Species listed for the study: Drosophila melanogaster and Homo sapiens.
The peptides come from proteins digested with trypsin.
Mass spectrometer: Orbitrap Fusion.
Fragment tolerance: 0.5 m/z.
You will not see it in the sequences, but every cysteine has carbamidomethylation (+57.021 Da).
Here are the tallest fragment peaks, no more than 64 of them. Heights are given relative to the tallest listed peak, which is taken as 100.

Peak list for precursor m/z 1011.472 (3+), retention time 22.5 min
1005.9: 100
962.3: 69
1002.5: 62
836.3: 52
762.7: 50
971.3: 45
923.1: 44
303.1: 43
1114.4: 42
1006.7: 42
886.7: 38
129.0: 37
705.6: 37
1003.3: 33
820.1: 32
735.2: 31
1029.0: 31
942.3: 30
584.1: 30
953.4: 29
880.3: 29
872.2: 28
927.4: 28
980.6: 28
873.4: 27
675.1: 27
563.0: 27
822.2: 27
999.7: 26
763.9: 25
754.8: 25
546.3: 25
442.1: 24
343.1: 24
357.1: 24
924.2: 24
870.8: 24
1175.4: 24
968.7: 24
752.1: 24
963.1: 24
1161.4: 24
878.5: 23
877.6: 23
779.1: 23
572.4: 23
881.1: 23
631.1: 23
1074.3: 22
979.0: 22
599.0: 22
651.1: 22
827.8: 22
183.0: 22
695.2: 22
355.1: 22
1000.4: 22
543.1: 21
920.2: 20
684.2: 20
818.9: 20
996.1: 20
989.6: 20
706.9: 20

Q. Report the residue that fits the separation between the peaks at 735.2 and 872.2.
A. The spacing of 137.0 matches histidine (H), whose residue mass is 137.1.

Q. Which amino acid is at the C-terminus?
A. R (arginine).

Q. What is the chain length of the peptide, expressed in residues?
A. 26 amino acid residues.

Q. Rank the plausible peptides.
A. KVDQLTQEMSIHNFTVSAMHGDMEQR [firm, 99%]

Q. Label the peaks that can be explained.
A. y2 at 303.1 | b3 at 343.1 | y4 at 563.0 | b5 at 584.1 | b12++ at 705.6 | y6 at 735.2 | y13++ at 754.8 | b13++ at 762.7 | b14++ at 836.3 | y7 at 872.2 | y15++ at 880.3 | b15++ at 886.7 | b16-H2O++ at 927.4 | b8 at 942.3 | b25+++ at 953.4 | y17++ at 980.6 | y9 at 1074.3 | y10 at 1161.4